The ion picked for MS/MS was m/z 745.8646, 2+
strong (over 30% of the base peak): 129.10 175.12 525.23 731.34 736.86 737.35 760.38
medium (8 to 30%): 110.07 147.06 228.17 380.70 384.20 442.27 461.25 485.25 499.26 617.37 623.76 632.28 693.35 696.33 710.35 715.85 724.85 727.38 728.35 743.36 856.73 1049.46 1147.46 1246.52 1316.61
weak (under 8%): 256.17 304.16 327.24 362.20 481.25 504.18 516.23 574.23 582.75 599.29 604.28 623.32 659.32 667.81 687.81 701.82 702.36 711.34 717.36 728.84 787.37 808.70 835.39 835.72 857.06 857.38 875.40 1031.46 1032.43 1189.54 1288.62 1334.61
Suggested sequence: VKVDC[Propionamide]DHYRER (confidence 0.90)
Modifications: propionamide on C5
Precursor mass error: +3.4 ppm
Share of listed intensity explained: 65%
Bond coverage: 10 of 10
Annotation: 110.07 imm. H, 175.12 y1, 228.17 b2, 304.16 y2, 327.24 b3, 380.70 y5²⁺, 442.27 b4, 516.23 b8²⁺, 525.23 y7²⁺, 574.23 y8-NH3²⁺, 582.75 y8²⁺, 599.29 b5-NH3, 623.32 y4, 623.76 y9-NH3²⁺, 632.28 y9²⁺, 687.81 y10-NH3²⁺, 696.33 y10²⁺, 731.34 b6, 736.86 p-H2O²⁺, 737.35 p-NH3²⁺, 743.36 y5-NH3, 760.38 y5, 875.40 y6, 1031.46 b8, 1032.43 y7-NH3, 1049.46 y7, 1147.46 y8-NH3, 1246.52 y9-NH3, 1316.61 b10

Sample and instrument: The sample material stems from Akkermansia muciniphila ATCC BAA-835. Sample conditions: strain: MucT (ATCC BAA-835); material: cells; medium: basal medium; treatment: vehicle control; time: 12 h. The digest was prepared with trypsin. Which instrument and fragmentation? Orbitrap Exploris 480 and HCD.